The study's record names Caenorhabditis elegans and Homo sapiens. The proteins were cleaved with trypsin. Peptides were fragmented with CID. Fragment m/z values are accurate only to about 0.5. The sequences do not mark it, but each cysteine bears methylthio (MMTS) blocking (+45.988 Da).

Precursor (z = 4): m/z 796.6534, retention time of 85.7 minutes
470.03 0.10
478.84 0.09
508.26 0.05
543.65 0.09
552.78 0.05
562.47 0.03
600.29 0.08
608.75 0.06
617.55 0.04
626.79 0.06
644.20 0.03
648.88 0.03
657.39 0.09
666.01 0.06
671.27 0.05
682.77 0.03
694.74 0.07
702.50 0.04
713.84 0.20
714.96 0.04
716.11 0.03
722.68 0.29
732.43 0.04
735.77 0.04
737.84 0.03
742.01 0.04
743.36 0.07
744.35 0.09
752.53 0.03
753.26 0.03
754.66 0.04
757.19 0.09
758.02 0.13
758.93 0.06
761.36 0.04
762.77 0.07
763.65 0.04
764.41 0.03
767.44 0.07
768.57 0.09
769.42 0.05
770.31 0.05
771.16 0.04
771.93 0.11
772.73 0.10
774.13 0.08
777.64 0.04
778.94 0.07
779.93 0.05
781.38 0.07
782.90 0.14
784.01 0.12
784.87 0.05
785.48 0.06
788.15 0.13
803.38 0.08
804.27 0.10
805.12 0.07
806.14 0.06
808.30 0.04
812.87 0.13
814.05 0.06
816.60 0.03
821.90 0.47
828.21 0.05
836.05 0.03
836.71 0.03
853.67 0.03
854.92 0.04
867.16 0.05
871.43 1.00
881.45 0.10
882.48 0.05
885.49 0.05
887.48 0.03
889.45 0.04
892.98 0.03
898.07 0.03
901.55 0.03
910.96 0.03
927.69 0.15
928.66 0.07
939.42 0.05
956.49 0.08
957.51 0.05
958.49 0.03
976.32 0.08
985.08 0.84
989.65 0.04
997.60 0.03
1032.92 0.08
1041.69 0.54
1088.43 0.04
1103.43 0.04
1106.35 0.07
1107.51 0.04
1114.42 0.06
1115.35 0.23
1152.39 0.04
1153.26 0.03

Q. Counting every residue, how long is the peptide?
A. Residues: 27.

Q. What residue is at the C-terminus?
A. The residue is arginine (R).

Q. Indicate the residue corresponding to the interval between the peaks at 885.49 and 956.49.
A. Gap: 71.00 | Match: alanine (A) | Residue mass: 71.04

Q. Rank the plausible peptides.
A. EVKGDLENAFLNLVQCIQNKPLYFADR (confidence 0.99)

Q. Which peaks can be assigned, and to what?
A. 478.84: b9²⁺, 508.26: y4, 671.27: y5, 722.68: b13²⁺, 768.57: b20³⁺, 771.93: b14²⁺, 881.45: y7, 882.48: y7 isotope, 885.49: b8, 927.69: y15²⁺, 956.49: b9, 957.51: b9 isotope

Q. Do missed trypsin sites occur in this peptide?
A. Missed after K3; count 1.

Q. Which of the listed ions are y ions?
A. y4, y5, y7 and y15.